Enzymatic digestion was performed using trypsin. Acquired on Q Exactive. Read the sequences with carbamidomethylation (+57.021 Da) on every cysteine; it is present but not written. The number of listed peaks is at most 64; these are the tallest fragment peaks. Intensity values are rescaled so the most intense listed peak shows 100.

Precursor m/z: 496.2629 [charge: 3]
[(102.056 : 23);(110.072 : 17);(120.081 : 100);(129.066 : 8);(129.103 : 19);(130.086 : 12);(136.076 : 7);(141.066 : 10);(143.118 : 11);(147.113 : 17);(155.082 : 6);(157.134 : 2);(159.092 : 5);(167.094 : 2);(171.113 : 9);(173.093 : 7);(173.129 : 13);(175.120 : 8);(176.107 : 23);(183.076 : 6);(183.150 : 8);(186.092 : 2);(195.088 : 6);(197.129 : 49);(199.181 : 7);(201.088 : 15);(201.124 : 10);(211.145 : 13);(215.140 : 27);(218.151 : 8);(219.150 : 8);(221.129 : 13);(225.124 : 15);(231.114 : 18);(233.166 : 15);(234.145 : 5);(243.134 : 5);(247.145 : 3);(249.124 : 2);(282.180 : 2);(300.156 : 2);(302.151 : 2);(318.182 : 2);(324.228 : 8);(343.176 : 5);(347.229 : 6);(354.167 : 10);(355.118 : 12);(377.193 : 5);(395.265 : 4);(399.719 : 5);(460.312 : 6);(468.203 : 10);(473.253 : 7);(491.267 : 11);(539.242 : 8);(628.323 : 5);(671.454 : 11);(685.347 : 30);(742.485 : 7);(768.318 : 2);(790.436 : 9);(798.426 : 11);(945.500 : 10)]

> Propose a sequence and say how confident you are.
ELEAVFLGHCIAK (confidence 99%)

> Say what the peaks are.
147.113 [y1]; 218.151 [y2]; 491.267 [y4]; 628.323 [y5]; 685.347 [y6]; 343.176 [y6^2]; 798.426 [y7]; 399.719 [y7^2]; 945.500 [y8]; 473.253 [y8^2]; 243.134 [b2]; 129.103 [y1-H2O]; 130.086 [y1-NH3]; 201.124 [y2-NH3]; 225.124 [b2-H2O]; 354.167 [b3-H2O]; 102.056 [a1]; 215.140 [a2]; 143.118 [internal AV-CO]; 167.094 [internal GH-CO]; 171.113 [internal AV]; 173.093 [internal EA-CO]; 183.076 [internal EA-H2O]; 195.088 [internal GH]; 201.088 [internal EA]; 219.150 [internal VF-CO]; 247.145 [internal VF]; 300.156 [internal EAV]; 318.182 [internal AVF]; 355.118 [internal GHC]; 468.203 [internal LGHC]; 110.072 [Imm-H]; 120.081 [Imm-F]

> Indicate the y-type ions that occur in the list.
y1, y2, y4, y5, y6, y7 and y8.

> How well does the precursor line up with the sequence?
Calculation gives m/z 496.2623, hence an error of +1.3 ppm.

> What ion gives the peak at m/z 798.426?
The ion observed at m/z 798.426 is y7. It represents the last 7 residues (LGHCIAK), charge 1+.